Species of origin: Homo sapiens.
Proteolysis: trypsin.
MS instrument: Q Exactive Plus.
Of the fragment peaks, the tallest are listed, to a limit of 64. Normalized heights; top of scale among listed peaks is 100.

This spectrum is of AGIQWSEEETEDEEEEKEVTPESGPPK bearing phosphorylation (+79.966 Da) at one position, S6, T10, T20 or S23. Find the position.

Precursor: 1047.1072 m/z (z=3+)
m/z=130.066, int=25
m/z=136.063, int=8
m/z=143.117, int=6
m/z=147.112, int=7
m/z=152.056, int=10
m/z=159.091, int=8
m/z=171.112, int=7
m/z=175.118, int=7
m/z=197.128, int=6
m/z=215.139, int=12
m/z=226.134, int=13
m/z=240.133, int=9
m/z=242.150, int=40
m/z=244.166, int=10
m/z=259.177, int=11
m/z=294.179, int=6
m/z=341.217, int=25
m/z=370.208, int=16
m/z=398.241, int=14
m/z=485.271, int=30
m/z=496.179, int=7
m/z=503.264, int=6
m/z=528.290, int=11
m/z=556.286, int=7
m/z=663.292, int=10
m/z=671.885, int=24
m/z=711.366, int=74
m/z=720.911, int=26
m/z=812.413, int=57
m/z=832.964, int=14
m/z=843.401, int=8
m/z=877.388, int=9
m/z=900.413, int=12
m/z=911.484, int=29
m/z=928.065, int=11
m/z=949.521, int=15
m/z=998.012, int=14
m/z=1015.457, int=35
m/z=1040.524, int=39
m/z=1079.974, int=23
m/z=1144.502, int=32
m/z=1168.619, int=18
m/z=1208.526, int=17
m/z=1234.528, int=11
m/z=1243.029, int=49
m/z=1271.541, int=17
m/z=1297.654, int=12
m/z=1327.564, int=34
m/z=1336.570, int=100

Localized to S6: AGIQWS(+79.97)EEETEDEEEEKEVTPESGPPK. A modification at S6 accounts for y18 2+ at 1015.457, y19 2+ at 1079.974 and y20 2+ at 1144.502, whereas one at T10 does not. Take y8 at 812.413, y18 2+ at 1015.457 and y10 at 1040.524: this evidence fits S6 and not T20. The observation of y7 at 711.366, y8 at 812.413 and y10 at 1040.524 is consistent with S6 and inconsistent with S23.

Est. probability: 0.99
Explained peaks: {"y1 +K": 147.112, "y2 +P": 244.166, "y3 +P": 341.217, "y3 2+": 171.112, "y4 +G": 398.241, "y5 +S": 485.271, "y7 +PE": 711.366, "y8 +T": 812.413, "y9 +V": 911.484, "y10 +E": 1040.524, "y11 +K": 1168.619, "y12 +E": 1297.654, "y16 2+": 900.413, "y18 2+ +TE": 1015.457, "y19 2+ +E": 1079.974, "y20 2+ +E": 1144.502, "b3 +AGI": 242.150, "b4 +Q": 370.208, "b5 +W": 556.286, "y23-H3PO4 2+": 1336.570, "a5": 528.290, "imm W": 159.091}